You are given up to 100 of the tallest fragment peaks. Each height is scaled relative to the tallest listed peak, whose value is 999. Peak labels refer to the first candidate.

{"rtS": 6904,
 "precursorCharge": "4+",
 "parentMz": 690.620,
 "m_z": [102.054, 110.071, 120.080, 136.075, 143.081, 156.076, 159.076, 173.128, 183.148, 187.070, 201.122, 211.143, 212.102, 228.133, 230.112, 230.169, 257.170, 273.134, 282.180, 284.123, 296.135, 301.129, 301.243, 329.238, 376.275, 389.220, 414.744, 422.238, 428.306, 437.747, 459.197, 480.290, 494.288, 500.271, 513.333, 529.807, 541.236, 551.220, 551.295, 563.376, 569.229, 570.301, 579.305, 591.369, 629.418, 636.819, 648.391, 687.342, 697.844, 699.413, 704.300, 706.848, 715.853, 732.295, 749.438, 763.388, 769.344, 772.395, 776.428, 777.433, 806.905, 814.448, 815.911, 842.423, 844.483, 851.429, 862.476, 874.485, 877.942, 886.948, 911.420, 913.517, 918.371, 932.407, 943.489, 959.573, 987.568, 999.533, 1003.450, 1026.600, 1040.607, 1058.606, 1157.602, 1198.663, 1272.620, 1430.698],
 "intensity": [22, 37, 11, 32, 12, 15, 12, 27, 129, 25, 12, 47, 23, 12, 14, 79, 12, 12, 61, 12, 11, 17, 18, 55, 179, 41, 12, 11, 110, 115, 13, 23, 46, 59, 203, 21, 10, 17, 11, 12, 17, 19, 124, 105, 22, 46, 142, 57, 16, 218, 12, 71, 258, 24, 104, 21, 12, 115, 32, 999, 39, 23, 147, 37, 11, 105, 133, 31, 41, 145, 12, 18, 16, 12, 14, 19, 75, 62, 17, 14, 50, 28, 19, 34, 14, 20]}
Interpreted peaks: 376.275 y1 +K(+229.16); 513.333 y2 +H; 257.170 y2^2+; 699.413 y3 +W; 862.476 y4 +Y; 999.533 y5 +H; 500.271 y5^2+; 1157.602 y7 +GT; 579.305 y7^2+; 1272.620 y8 +D; 636.819 y8^2+; 687.342 y9^2+ +T; 1430.698 y10 +G; 715.853 y10^2+; 772.395 y11^2+ +L; 815.911 y12^2+ +S; 851.429 y13^2+ +A; 886.948 y14^2+ +A; 943.489 y15^2+ +I; 329.238 b1 +(+229.16)-V; 428.306 b2 +V; 591.369 b3 +Y; 648.391 b4 +G; 777.433 b5 +E; 874.485 b6 +P; 987.568 b7 +I; 1058.606 b8 +A; 570.301 y7-18^2+; 706.848 y10-18^2+; 763.388 y11-18^2+; 806.905 y12-18^2+; 842.423 y13-18^2+; 877.942 y14-18^2+; 1198.663 b10-18; 301.243 a1; 563.376 a3; 749.438 a5; 959.573 a7; 143.081 int. AA; 159.076 int. AS; 173.128 int. SL-28; 183.148 int. PI-28; 187.070 int. GE; 201.122 int. SL; 211.143 int. PI; 212.102 int. AAS-18; 230.112 int. AAS; 273.134 int. HY-28; 282.180 int. PIA; 284.123 int. GEP; 296.135 int. GTH; 301.129 int. HY; 459.197 int. GTHY; 102.054 imm(E); 110.071 imm(H); 136.075 imm(Y); 230.169 cleaved tag
Match: (+229.16)-VVYGEPIAASLGTDGTHYWHK(+229.16)
Match confidence: near certain, 99%
Modified residues: a TMT 6/10/11-plex tag on the N-terminus and a TMT 6/10/11-plex tag on K21
Formula: C122[13C]8H193N29[15N]2O35
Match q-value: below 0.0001
From protein: Amidohydrolase-related domain-containing protein (DPYS, A0ABI7YJM2)
Location: 283-303
Organism: Felis catus
Neutral mass: 2758.451 Da
Order not shown by the fragments: G15-T16

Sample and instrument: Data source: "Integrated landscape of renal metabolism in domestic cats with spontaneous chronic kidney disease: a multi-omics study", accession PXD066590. The biological source of the sample is Felis catus. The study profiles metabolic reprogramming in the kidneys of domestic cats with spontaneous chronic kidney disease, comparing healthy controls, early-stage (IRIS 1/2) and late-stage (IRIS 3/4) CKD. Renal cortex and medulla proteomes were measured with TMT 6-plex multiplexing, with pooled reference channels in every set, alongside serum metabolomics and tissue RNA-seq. The sample: material: kidney cortex. Protein digestion was performed with trypsin. The spectra were recorded on Orbitrap Fusion Lumos.